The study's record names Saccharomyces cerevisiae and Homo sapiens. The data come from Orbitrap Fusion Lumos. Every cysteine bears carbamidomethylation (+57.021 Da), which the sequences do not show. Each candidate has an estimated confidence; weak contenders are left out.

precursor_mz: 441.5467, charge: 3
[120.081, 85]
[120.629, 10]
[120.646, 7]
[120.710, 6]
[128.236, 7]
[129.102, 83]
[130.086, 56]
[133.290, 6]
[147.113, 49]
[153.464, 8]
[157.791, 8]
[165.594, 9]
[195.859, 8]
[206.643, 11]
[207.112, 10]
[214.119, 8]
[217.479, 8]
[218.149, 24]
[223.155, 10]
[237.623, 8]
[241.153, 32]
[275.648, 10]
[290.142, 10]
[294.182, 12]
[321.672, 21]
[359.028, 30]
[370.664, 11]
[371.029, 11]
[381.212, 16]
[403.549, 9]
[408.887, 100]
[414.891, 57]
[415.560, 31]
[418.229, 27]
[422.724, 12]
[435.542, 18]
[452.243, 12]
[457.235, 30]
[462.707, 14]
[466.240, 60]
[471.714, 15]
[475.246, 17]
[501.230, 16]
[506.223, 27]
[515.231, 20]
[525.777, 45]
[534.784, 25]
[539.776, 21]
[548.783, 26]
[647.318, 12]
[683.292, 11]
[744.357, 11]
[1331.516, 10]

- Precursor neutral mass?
  Result 1321.618 Da; calc: (m/z − 1.00728) × 3.

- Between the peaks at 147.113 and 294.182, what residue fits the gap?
  Gap 147.069: phenylalanine (F), residue mass 147.068.

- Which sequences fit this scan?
  RVRS(ph)FSESFK (0.85); or RVRSFS(ph)ESFK (0.10)

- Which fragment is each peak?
  408.887 parent-H3PO4(3+), 120.081 b2-NH3(2+), 129.102 y1-H2O, 466.240 b8-H3PO4(2+), 130.086 y1-NH3, 147.113 y1, 241.153 b4-H3PO4(2+), 506.223 b8-H2O(2+), 534.784 y9-H3PO4(2+), 539.776 b9-H3PO4(2+), 515.231 b8(2+), 435.542 parent-H2O(3+), 381.212 y3, 471.714 b7(2+), 462.707 b7-H2O(2+), 422.724 b7-H3PO4(2+), 294.182 y2, 744.357 y6, 206.643 b3(2+), 290.142 b4(2+)

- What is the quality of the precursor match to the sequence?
  Compared with the calculated m/z (441.5466), the error amounts to +0.2 ppm.

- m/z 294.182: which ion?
  The ion at m/z 294.182 is y2, corresponding to the last 2 residues (FK), charge 1+.

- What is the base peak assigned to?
  The signal at m/z 408.887 is annotated parent-H3PO4(3+): the whole peptide after loss of phosphoric acid.